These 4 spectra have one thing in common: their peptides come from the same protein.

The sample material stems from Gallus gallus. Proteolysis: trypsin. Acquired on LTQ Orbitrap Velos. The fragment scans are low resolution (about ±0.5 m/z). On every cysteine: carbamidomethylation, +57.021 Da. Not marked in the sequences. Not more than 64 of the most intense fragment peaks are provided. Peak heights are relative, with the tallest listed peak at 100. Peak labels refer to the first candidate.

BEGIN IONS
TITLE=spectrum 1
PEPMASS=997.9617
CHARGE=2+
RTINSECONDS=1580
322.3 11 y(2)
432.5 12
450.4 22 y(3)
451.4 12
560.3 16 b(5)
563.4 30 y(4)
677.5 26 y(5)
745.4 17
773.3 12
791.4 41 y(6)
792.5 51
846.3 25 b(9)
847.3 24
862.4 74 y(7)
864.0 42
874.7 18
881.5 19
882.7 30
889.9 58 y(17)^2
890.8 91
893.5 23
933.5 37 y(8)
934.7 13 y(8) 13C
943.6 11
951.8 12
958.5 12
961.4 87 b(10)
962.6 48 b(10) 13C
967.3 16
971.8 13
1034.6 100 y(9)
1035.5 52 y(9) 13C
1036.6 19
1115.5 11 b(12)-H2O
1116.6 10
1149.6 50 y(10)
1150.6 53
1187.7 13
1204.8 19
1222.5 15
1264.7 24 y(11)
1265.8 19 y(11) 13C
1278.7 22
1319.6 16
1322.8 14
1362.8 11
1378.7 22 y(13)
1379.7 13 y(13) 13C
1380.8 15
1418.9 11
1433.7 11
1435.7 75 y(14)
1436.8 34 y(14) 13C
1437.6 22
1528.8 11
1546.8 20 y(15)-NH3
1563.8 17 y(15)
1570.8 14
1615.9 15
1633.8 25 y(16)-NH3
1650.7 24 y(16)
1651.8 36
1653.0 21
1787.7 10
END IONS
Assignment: SEKSQGGGDDTAANNIQFR, probability 0.99

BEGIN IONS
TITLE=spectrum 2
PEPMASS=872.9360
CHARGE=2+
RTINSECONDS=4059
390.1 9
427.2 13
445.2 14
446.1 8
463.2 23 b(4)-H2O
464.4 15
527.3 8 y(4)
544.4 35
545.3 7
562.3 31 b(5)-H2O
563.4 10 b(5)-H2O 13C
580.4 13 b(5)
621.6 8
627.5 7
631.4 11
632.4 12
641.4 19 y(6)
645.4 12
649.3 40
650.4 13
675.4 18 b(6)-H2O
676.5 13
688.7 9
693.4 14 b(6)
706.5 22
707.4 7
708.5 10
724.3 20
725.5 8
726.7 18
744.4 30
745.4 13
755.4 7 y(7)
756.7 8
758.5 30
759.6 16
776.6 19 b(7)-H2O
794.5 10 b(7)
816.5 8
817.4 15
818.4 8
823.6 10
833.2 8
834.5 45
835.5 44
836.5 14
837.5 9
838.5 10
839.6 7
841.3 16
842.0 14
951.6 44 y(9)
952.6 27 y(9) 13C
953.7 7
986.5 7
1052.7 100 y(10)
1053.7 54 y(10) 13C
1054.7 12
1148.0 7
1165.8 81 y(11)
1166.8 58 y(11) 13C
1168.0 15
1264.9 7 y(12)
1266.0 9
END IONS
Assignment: EYTSVITVPNGGHWGK, probability 0.99

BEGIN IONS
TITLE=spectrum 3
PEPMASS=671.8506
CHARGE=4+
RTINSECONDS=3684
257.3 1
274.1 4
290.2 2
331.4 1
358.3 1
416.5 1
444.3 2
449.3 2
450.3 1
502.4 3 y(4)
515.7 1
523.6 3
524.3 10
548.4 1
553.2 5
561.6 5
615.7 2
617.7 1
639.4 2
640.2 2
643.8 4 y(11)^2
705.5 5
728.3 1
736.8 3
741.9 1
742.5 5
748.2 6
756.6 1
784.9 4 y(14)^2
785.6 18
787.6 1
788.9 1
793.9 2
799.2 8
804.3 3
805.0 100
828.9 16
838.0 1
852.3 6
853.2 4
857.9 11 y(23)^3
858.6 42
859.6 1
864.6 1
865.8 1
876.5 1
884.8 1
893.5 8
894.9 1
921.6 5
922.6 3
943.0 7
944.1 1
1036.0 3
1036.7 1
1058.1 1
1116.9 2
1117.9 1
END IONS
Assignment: ICGLQTKVESPQGLRDDTALNNVR, probability 0.99

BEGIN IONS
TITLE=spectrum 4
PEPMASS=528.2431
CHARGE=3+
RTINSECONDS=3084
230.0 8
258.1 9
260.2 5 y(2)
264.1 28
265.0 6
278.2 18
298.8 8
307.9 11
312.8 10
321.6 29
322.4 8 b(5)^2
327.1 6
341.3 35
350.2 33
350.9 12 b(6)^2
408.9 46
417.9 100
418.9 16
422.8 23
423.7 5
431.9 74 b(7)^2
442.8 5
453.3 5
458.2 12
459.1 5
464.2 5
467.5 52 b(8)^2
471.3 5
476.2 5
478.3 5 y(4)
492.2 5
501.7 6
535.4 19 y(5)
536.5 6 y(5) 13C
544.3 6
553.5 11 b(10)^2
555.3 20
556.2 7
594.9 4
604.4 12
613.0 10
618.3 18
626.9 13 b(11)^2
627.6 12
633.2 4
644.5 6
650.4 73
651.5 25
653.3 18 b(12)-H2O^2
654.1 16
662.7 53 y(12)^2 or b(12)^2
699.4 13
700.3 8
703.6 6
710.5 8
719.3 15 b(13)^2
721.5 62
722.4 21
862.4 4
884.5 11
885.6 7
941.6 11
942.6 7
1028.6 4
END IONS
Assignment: (-17.03)-QFCHSGYANGFALK, probability 0.98

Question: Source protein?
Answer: Vitelline membrane outer layer protein 1 (VMO1, P41366).

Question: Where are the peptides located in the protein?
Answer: EYTSVITVPNGGHWGK (24-39), QFCHSGYANGFALK (44-57), SEKSQGGGDDTAANNIQFR (111-129), ICGLQTKVESPQGLRDDTALNNVR (155-178).

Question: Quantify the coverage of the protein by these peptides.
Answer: Covered residues: 73/183 (40%).